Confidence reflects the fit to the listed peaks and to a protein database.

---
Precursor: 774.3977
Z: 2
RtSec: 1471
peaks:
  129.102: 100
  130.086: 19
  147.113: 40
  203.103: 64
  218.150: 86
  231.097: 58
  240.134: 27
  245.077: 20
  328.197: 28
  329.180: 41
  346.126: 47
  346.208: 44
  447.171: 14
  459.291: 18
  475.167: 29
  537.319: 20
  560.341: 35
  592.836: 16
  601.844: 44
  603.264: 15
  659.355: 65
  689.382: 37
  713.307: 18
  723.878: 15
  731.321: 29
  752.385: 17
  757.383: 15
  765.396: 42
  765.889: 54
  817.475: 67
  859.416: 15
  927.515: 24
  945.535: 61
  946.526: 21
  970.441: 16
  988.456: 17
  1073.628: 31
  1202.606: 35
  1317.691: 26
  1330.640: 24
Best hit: TEDEKQKETIQAK
ID confidence: 0.99
Molecular formula: C64H110N18O26 | Share of listed intensity explained: 90% | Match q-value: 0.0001 | Observed mass: 1546.781 Da
Fragment matches:
129.102,y1-H2O
130.086,y1-NH3
147.113,y1
203.103,a2
218.150,y2
231.097,b2
245.077,internal-ED
328.197,y3-H2O
329.180,y3-NH3
346.126,b3
346.208,y3
447.171,a4
459.291,y4
475.167,b4
537.319,y9++
560.341,y5
592.836,y10-H2O++
601.844,y10++
603.264,b5
659.355,y11++
689.382,y6
713.307,b6-H2O
723.878,y12++
731.321,b6
765.396,p-H2O++
765.889,p-NH3++
817.475,y7
859.416,b7
945.535,y8
970.441,b8-H2O
988.456,b8
1073.628,y9
1317.691,y11
1330.640,b11

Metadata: Digestion protease: trypsin. The measurements used Q Exactive as the mass spectrometer and HCD for fragmentation.